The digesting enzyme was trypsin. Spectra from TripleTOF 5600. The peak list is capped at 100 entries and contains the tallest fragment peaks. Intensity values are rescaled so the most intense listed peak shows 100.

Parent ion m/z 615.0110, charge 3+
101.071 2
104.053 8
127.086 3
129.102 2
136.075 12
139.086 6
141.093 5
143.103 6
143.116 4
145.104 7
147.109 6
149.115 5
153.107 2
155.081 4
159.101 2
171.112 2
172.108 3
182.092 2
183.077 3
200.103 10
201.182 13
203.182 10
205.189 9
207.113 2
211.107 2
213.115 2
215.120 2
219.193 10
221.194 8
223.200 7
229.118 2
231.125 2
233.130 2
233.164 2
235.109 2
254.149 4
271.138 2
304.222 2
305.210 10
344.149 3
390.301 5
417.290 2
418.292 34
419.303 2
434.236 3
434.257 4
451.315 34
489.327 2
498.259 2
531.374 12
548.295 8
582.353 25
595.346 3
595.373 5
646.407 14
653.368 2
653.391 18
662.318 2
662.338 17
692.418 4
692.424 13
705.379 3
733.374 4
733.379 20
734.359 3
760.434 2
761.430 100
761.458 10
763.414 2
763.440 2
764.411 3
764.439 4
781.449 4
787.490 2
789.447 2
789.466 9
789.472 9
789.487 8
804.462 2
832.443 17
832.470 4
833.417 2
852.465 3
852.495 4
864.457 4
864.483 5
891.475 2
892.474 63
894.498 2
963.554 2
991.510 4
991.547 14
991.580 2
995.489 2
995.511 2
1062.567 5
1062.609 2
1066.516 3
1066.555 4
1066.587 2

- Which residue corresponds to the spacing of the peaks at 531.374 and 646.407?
  The gap is 115.033, which matches aspartate (D), residue mass 115.027.

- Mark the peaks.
  101.071: immonium Q | 104.053: immonium M | 143.116: internal-VA-CO | 171.112: internal-VA | 172.108: internal-AQ-CO | 200.103: internal-AQ | 229.118: internal-ID | 271.138: internal-AQA | 305.210: tag ion | 390.301: a1 | 418.292: b1 | 451.315: y1 | 531.374: b2 | 582.353: y2 | 646.407: b3 | 653.391: y3 | 761.430: b4 | 763.440: y4-H2O | 764.439: y4-NH3 | 781.449: y4 | 852.495: y5 | 892.474: b5 | 991.547: b6 | 1062.567: b7

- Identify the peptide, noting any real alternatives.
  {"[iTRAQ8plex]-LIDDMVAQAMK[iTRAQ8plex]": 0.99}

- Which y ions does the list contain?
  y1, y2, y3, y4 and y5.

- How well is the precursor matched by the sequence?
  Calculation gives m/z 615.0141, hence an error of -5.0 ppm.